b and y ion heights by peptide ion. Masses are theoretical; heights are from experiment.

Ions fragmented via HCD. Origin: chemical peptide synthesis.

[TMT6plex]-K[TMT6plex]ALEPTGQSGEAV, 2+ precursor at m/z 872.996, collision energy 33
MZ=118.086, i=2, ion=y1
MZ=189.123, i=5, ion=y2
MZ=462.219, i=2, ion=y5
MZ=549.850, i=10, ion=b6++
MZ=578.361, i=8, ion=b7++
MZ=642.390, i=42, ion=b8++
MZ=658.465, i=9, ion=b2
MZ=685.906, i=31, ion=b9++
MZ=714.417, i=30, ion=b10++
MZ=771.549, i=13, ion=b3
MZ=778.938, i=100, ion=b11++
MZ=814.456, i=41, ion=b12++
MZ=845.400, i=12, ion=y9
MZ=900.592, i=47, ion=b4
MZ=1098.692, i=6, ion=b6
MZ=1155.714, i=4, ion=b7
MZ=1283.772, i=7, ion=b8
MZ=1370.804, i=2, ion=b9
MZ=1427.826, i=1, ion=b10

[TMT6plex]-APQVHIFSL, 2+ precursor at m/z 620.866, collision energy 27
MZ=110.071, i=5, ion=H immonium
MZ=219.134, i=2, ion=y2
MZ=301.207, i=3, ion=b1
MZ=366.202, i=3, ion=y3
MZ=381.727, i=100, ion=b5++
MZ=438.269, i=82, ion=b6++
MZ=479.286, i=2, ion=y4
MZ=511.803, i=45, ion=b7++
MZ=526.319, i=2, ion=b3
MZ=555.319, i=23, ion=b8++
MZ=616.345, i=4, ion=y5
MZ=625.387, i=11, ion=b4
MZ=762.446, i=6, ion=b5
MZ=875.530, i=2, ion=b6

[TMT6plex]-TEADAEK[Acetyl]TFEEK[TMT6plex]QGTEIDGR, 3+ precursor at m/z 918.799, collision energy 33
MZ=175.119, i=6, ion=y1
MZ=232.140, i=100, ion=y2
MZ=331.218, i=6, ion=b1
MZ=347.167, i=4, ion=y3
MZ=460.260, i=15, ion=b2
MZ=508.759, i=2, ion=b7++
MZ=531.298, i=5, ion=b3
MZ=559.282, i=2, ion=b8++
MZ=589.294, i=2, ion=y5
MZ=616.843, i=12, ion=y9++
MZ=646.325, i=24, ion=b4
MZ=681.365, i=10, ion=y10++
MZ=690.342, i=1, ion=y6
MZ=717.362, i=5, ion=b5
MZ=745.886, i=2, ion=y11++
MZ=747.363, i=6, ion=y7
MZ=819.420, i=5, ion=y12++
MZ=846.404, i=10, ion=b6
MZ=869.944, i=4, ion=y13++
MZ=875.422, i=4, ion=y8
MZ=940.488, i=8, ion=b12++
MZ=954.997, i=8, ion=y14++
MZ=1004.517, i=5, ion=b13++
MZ=1016.510, i=5, ion=b7
MZ=1019.518, i=1, ion=y15++
MZ=1033.028, i=2, ion=b14++
MZ=1055.037, i=12, ion=y16++
MZ=1083.552, i=2, ion=b15++
MZ=1112.550, i=3, ion=y17++
MZ=1117.557, i=3, ion=b8
MZ=1148.069, i=8, ion=y18++
MZ=1204.615, i=2, ion=b17++
MZ=1212.590, i=2, ion=y19++
MZ=1232.680, i=1, ion=y9
MZ=1262.129, i=27, ion=b18++
MZ=1290.640, i=6, ion=b19++
MZ=1361.722, i=1, ion=y10
MZ=1393.668, i=2, ion=b10
MZ=1522.711, i=1, ion=b11

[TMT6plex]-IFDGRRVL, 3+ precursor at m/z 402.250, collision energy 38
MZ=132.102, i=12, ion=y1
MZ=300.701, i=100, ion=y5++
MZ=343.254, i=55, ion=b1
MZ=358.214, i=2, ion=y6++
MZ=387.271, i=8, ion=y3
MZ=409.740, i=3, ion=b5++
MZ=431.748, i=7, ion=y7++
MZ=490.323, i=22, ion=b2
MZ=605.350, i=57, ion=b3
MZ=662.371, i=2, ion=b4

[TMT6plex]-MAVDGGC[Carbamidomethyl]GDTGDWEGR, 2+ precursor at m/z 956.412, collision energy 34
MZ=175.119, i=15, ion=y1
MZ=232.140, i=41, ion=y2
MZ=361.211, i=42, ion=b1
MZ=432.248, i=56, ion=b2
MZ=531.316, i=37, ion=b3
MZ=547.262, i=96, ion=y4
MZ=646.343, i=100, ion=b4
MZ=662.289, i=3, ion=y5
MZ=703.365, i=9, ion=b5
MZ=719.311, i=5, ion=y6
MZ=760.386, i=8, ion=b6
MZ=820.358, i=65, ion=y7
MZ=920.417, i=6, ion=b7
MZ=935.385, i=3, ion=y8
MZ=977.438, i=4, ion=b8
MZ=992.407, i=5, ion=y9
MZ=1092.465, i=23, ion=b9
MZ=1152.438, i=2, ion=y10
MZ=1193.513, i=3, ion=b10
MZ=1209.459, i=3, ion=y11
MZ=1250.534, i=3, ion=b11
MZ=1266.480, i=45, ion=y12
MZ=1365.561, i=16, ion=b12
MZ=1381.507, i=11, ion=y13
MZ=1480.576, i=4, ion=y14
MZ=1551.613, i=5, ion=y15

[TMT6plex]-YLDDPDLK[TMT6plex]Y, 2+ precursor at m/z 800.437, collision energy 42
MZ=384.229, i=3, ion=y4++
MZ=393.234, i=91, ion=b1
MZ=506.318, i=26, ion=b2
MZ=539.339, i=34, ion=y2
MZ=621.345, i=68, ion=b3
MZ=652.423, i=50, ion=y3
MZ=709.900, i=1, ion=b8++
MZ=736.371, i=100, ion=b4
MZ=767.450, i=6, ion=y4
MZ=833.424, i=2, ion=b5
MZ=864.503, i=49, ion=y5
MZ=948.451, i=26, ion=b6
MZ=979.530, i=4, ion=y6
MZ=1061.535, i=2, ion=b7
MZ=1094.557, i=2, ion=y7
MZ=1207.641, i=1, ion=y8

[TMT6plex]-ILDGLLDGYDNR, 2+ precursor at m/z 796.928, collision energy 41
MZ=175.119, i=25, ion=y1
MZ=289.162, i=100, ion=y2
MZ=343.254, i=37, ion=b1
MZ=404.189, i=4, ion=y3
MZ=456.338, i=12, ion=b2
MZ=567.252, i=1, ion=y4
MZ=571.365, i=37, ion=b3
MZ=624.274, i=66, ion=y5
MZ=628.387, i=26, ion=b4
MZ=739.301, i=4, ion=y6
MZ=741.471, i=22, ion=b5
MZ=852.385, i=2, ion=y7
MZ=854.555, i=5, ion=b6
MZ=965.469, i=1, ion=y8
MZ=969.582, i=10, ion=b7
MZ=1022.490, i=23, ion=y9
MZ=1026.603, i=5, ion=b8
MZ=1137.517, i=3, ion=y10
MZ=1250.601, i=4, ion=y11
MZ=1304.694, i=2, ion=b10

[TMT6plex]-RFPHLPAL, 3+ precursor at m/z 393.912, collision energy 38
MZ=132.102, i=11, ion=y1
MZ=193.639, i=1, ion=b1++
MZ=203.139, i=2, ion=y2
MZ=267.173, i=2, ion=b2++
MZ=300.192, i=2, ion=y3
MZ=315.700, i=3, ion=b3++
MZ=384.229, i=100, ion=b4++
MZ=386.271, i=4, ion=b1
MZ=440.771, i=29, ion=b5++
MZ=489.298, i=9, ion=b6++
MZ=524.816, i=2, ion=b7++
MZ=533.340, i=2, ion=b2
MZ=630.393, i=6, ion=b3
MZ=767.451, i=12, ion=b4